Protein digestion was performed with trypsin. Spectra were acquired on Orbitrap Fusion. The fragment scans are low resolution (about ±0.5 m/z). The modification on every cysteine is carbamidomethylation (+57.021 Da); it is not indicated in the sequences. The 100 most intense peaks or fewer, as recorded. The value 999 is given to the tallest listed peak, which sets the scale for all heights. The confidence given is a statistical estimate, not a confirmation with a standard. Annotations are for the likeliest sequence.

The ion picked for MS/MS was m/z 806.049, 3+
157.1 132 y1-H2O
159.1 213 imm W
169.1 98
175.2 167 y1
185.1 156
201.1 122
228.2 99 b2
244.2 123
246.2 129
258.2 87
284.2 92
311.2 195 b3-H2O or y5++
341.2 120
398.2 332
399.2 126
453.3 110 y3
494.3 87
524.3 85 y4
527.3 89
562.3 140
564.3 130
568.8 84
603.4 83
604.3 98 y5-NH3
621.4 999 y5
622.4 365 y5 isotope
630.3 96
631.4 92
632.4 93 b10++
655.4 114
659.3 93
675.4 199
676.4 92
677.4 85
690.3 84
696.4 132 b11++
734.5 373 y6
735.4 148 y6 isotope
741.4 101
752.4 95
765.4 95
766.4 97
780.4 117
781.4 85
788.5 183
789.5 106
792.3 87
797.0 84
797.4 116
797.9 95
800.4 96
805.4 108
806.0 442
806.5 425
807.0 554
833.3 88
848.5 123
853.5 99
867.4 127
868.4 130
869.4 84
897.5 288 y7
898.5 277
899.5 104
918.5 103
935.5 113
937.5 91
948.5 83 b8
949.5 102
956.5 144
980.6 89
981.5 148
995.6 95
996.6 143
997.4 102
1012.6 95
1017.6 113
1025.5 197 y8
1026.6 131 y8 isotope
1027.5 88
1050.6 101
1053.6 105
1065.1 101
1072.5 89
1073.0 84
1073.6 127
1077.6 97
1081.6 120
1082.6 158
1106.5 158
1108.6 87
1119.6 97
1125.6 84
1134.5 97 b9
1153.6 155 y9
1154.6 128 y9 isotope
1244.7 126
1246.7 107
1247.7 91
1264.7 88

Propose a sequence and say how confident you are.
1) VKTDEFNNWEQQYLPAYDR | confident

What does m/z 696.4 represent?
The ion b11++ gives the peak at m/z 696.4; it corresponds to the first 11 residues (VKTDEFNNWEQ), charge 2+.

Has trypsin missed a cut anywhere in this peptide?
1 missed: after K2.